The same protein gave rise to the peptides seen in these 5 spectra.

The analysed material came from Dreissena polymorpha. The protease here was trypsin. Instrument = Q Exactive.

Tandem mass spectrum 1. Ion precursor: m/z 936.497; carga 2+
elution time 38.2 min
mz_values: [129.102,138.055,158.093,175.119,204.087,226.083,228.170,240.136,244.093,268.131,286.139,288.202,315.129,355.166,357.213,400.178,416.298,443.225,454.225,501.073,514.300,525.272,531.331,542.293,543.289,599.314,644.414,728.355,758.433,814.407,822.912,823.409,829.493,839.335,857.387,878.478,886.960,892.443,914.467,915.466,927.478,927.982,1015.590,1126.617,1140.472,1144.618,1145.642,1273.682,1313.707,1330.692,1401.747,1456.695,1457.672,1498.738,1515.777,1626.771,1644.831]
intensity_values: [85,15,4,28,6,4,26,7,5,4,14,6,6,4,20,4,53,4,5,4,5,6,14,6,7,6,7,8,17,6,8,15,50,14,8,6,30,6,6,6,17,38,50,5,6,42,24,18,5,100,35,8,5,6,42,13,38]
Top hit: VKENAGEESVANLDKLR
Chance of being right: 99%
Explained peaks:
y12: 1330.692
y3: 416.298
y7: 829.493
y9: 1015.590
y14: 1515.777
y10: 1144.618
p-NH3²⁺: 927.982
y15: 1644.831
y13: 1401.747
y16²⁺: 886.960
y1: 175.119
b2: 228.170
b3: 357.213
y11: 1273.682
p-H2O²⁺: 927.478
y15²⁺ M+1: 823.409
y4: 531.331
y15²⁺: 822.912
b7: 728.355
b14: 1456.695
b8: 857.387
y5: 644.414
b5-NH3: 525.272
y15-NH3²⁺: 814.407
b5: 542.293
internal ENA: 315.129
y2: 288.202
y14-NH3: 1498.738
b6: 599.314
y10-H2O: 1126.617
internal EN: 244.093
b4-NH3: 454.225
y4-NH3: 514.300
y1-NH3: 158.093
internal KENA: 443.225
internal EN-H2O: 226.083

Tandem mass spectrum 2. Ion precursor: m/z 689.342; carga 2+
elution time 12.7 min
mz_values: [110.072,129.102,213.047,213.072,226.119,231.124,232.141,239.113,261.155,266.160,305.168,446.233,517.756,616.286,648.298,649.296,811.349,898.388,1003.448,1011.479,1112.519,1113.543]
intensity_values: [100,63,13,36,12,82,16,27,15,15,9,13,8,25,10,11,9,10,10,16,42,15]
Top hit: KHTLSYSDANNK
Chance of being right: 99%
Explained peaks:
immonium H: 110.072
y1-H2O: 129.102
y10: 1112.519
internal HT: 239.113
b11²⁺: 616.286
y9: 1011.479
b2: 266.160
y2: 261.155
y4: 446.233
y8: 898.388
y6: 648.298
y7: 811.349

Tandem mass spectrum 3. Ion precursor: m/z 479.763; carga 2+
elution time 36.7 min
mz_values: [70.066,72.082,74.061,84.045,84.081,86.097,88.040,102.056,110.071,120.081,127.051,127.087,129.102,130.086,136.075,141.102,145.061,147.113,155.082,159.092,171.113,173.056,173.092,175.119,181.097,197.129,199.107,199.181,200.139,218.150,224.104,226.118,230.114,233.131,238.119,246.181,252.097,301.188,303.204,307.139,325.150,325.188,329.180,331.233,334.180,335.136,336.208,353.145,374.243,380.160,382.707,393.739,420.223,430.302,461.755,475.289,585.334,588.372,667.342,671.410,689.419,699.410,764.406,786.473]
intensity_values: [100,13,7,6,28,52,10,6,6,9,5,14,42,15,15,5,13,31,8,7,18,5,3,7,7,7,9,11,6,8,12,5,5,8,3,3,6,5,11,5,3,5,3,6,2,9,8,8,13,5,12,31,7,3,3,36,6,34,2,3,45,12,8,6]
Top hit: DGPTLTAGVK
Chance of being right: 99%
Explained peaks:
immonium P: 70.066
immonium L/I: 86.097
y7: 689.419
y1-H2O: 129.102
y5: 475.289
y6: 588.372
y1: 147.113
y8²⁺: 393.739
immonium K-NH3: 84.081
internal PT-CO: 171.113
y1-NH3: 130.086
internal GP-CO: 127.087
a2: 145.061
immonium V: 72.082
y4: 374.243
y3: 303.204
a1: 88.040
internal PT: 199.107
b4-H2O: 353.145
y7-H2O²⁺: 336.208
internal GP: 155.082
internal PT-H2O: 181.097
immonium T: 74.061
y8: 786.473
b3-H2O: 252.097
b2: 173.056
internal TAG: 230.114
y7-H2O: 671.410
y2: 246.181
internal TA: 173.092
internal TAGV: 329.180

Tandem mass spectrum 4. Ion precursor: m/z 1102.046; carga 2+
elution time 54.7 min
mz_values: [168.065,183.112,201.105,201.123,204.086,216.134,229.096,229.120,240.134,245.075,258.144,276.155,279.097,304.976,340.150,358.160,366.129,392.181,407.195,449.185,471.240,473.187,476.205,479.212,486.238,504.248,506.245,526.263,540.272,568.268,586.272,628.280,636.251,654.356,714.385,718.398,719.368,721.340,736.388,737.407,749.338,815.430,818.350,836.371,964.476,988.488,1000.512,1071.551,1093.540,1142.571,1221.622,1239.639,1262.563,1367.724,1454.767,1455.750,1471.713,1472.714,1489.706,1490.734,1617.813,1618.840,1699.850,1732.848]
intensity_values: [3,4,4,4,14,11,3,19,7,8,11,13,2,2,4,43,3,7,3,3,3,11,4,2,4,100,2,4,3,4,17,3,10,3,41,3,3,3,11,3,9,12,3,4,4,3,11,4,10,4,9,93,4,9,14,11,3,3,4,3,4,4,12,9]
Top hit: LDEIDYSKPAAGQTPLPMEK
Chance of being right: 90%
Explained peaks:
y4: 504.248
y12: 1239.639
b3: 358.160
y6: 714.385
b2: 229.120
b5: 586.272
y14: 1454.767
y2: 276.155
y7: 815.430
b16: 1699.850
y2-H2O: 258.144
internal DEID: 473.187
internal SK: 216.134
y9: 1000.512
p-NH3²⁺: 1093.540
b6: 749.338
y12-H2O: 1221.622
y13: 1367.724
y16: 1732.848
internal DE: 245.075
internal IDY: 392.181
internal PAA: 240.134
internal PAAGQT: 526.263
y11: 1142.571
b3-H2O: 340.150
y10: 1071.551
b14: 1489.706
b5-H2O: 568.268
b7: 836.371
a2: 201.123
y4-H2O: 486.238
y15: 1617.813
b4: 471.240
b14-H2O M+1: 1472.714
internal DYS: 366.129
y14-NH3²⁺: 719.368
a6: 721.340
b7-H2O: 818.350
b14-H2O: 1471.713
y3: 407.195
internal IDYS: 479.212
internal DY: 279.097

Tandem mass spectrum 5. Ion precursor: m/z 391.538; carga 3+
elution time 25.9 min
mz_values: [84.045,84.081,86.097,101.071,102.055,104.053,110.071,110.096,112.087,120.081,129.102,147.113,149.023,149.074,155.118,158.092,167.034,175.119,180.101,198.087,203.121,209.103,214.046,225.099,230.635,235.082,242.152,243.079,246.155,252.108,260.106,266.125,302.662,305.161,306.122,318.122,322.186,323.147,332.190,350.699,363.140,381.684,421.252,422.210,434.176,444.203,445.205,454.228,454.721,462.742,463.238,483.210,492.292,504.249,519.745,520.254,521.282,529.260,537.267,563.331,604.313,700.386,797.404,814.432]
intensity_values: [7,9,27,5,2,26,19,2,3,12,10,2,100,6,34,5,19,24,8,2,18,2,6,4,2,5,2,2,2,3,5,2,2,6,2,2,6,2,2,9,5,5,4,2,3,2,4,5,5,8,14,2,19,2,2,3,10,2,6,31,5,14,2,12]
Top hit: VMQNHAAVFR
Chance of being right: 99%
Explained peaks:
y5: 563.331
immonium M: 104.053
y1: 175.119
immonium H: 110.071
y4: 492.292
a2: 203.121
y8-NH3²⁺: 463.238
y6: 700.386
y7: 814.432
immonium F: 120.081
y6²⁺: 350.699
immonium Q-NH3: 84.045
y2: 322.186
y2-NH3: 305.161
y9²⁺: 537.267
y1-NH3: 158.092
immonium Q: 101.071
y3: 421.252
immonium R-NH3: 112.087
internal NHA: 323.147
internal AAV: 242.152
y7-NH3: 797.404

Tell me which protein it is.
succinate dehydrogenase (DPMN_021450, A0A9D4NM66).

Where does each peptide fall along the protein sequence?
VKENAGEESVANLDKLR (77-93), VMQNHAAVFR (111-120), DGPTLTAGVK (121-130), LDEIDYSKPAAGQTPLPMEK (194-213), KHTLSYSDANNK (217-228).

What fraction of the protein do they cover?
Out of 256 residues, 69; that is 27%.